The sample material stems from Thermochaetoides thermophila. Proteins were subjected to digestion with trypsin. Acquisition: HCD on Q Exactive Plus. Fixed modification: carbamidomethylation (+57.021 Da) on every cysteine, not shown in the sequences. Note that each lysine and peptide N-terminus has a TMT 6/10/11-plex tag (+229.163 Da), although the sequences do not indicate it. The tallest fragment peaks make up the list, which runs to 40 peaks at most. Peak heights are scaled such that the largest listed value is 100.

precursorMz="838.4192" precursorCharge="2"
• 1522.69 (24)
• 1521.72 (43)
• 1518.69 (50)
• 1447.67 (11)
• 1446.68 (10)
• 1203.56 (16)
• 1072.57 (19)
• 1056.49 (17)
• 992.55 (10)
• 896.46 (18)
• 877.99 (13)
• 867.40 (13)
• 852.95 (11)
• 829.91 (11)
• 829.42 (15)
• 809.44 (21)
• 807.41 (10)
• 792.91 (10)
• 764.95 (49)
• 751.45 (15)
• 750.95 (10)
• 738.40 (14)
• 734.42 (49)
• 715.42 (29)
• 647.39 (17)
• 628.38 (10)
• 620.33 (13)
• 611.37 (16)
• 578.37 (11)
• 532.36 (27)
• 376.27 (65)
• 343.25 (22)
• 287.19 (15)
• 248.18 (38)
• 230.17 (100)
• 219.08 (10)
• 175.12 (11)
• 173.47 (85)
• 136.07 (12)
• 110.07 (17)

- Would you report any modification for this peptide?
  The answer is no.

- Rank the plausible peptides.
  GWFCSACTTK (prob. 99%)

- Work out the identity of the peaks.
  376.27 (y1); 578.37 (y3); 738.40 (y4); 809.44 (y5); 896.46 (y6); 1056.49 (y7); 1203.56 (y8); 287.19 (b1); 620.33 (b3); 867.40 (b5); 829.42 (precursor-H2O^2); 829.91 (precursor-NH3^2); 230.17 (intact tag)

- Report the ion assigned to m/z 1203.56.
  The ion y8 gives the peak at m/z 1203.56; it corresponds to the last 8 residues (FCSACTTK), charge 1+.

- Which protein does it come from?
  PHD-type domain-containing protein (CTHT_0034950, G0S6H6, Chaetomium thermophilum), residues 811 to 820.

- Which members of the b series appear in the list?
  b1, b3 and b5.

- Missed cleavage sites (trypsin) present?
  Zero missed sites.